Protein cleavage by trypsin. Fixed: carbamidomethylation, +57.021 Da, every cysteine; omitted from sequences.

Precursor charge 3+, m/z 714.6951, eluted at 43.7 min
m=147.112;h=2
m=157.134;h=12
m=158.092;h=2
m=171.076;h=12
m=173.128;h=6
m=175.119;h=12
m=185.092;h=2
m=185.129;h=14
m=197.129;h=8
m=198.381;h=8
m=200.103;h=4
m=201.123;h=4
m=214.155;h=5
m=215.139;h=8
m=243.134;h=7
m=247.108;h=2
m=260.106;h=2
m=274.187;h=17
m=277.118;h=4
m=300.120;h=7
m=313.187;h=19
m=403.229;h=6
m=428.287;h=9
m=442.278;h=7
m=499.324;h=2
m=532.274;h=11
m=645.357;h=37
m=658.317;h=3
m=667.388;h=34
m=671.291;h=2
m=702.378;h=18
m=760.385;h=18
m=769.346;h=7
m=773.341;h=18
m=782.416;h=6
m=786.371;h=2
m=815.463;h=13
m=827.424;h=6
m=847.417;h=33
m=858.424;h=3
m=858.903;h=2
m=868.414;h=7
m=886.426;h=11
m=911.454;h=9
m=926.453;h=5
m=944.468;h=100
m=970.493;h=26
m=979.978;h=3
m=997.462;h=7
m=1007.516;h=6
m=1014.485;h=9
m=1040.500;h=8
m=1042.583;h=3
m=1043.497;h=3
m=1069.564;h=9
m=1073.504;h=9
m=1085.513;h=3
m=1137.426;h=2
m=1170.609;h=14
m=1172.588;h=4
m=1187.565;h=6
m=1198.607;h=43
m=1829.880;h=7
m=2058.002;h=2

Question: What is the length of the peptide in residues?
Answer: It contains 19 residues.

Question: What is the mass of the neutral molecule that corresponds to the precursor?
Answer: The expression (m/z − 1.00728) × 3 evaluates to 2141.063 Da.

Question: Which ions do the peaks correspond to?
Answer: 157.134 a2, 158.092 y1-NH3, 173.128 LS-CO internal, 175.119 y1, 185.092 PS internal, 185.129 b2, 200.103 AQ internal, 201.123 LS internal, 215.139 IE-CO internal, 243.134 IE internal, 274.187 y2, 300.120 PSD internal, 313.187 b3, 403.229 y3, 532.274 y4, 645.357 y5, 671.291 PSDIEE internal, 760.385 y6, 847.417 y7, 858.903 y15²⁺, 926.453 y8-H2O, 944.468 y8, 970.493 b9, 1069.564 b10, 1073.504 y9, 1170.609 a11, 1172.588 y10, 1198.607 b11, 1829.880 y16

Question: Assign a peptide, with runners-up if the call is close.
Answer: LAQLSGRDEVEPSDIEEVR (confident, 99%)

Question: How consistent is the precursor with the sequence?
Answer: The mass error is +1.6 ppm, as the calculated m/z is 714.6940.

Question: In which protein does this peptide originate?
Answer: RuvB-like helicase (G4VIM8), residues 416 to 434.

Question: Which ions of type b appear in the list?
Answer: b2, b3, b9, b10 and b11.

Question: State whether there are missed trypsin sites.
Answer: Cleavage was missed after R7, for a total of 1.